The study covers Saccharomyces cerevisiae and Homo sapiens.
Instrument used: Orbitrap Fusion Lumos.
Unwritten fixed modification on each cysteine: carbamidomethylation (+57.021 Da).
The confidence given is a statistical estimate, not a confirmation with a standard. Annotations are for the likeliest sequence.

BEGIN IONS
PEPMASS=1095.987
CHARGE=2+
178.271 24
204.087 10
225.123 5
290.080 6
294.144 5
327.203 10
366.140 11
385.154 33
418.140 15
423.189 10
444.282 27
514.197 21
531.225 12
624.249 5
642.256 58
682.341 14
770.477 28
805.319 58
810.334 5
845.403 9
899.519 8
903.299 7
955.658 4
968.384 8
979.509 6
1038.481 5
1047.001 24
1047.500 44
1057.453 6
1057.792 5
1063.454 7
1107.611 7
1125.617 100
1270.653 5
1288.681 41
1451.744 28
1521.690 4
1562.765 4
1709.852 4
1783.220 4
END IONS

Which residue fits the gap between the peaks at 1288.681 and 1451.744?
The gap amounts to 163.063; the matching residue is tyrosine (Y) at residue mass 163.063.

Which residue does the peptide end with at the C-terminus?
Residue: lysine (K).

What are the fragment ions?
444.28 -> y4 | 770.48 -> y7 | 899.52 -> y8 | 1125.62 -> y10 | 1288.68 -> y11 | 1451.74 -> y12 | 903.30 -> b6 | 1107.61 -> y10-H2O | 1562.77 -> y13-NH3 | 225.12 -> b2-H3PO4 | 385.15 -> b3-H3PO4 | 514.20 -> b4-H3PO4 | 642.26 -> b5-H3PO4 | 805.32 -> b6-H3PO4 | 968.38 -> b7-H3PO4 | 1047.00 -> precursor-H3PO4++ | 290.08 -> int. CE | 327.20 -> int. PTK | 418.14 -> int. CEQ | 531.23 -> int. ICEQ | 682.34 -> int. PEEPTK | 1047.50 -> precursor-H3PO4++ 13C

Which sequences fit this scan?
  [Acetyl]-S[Phospho]ICEQYYPEEPTKPTVK (0.99)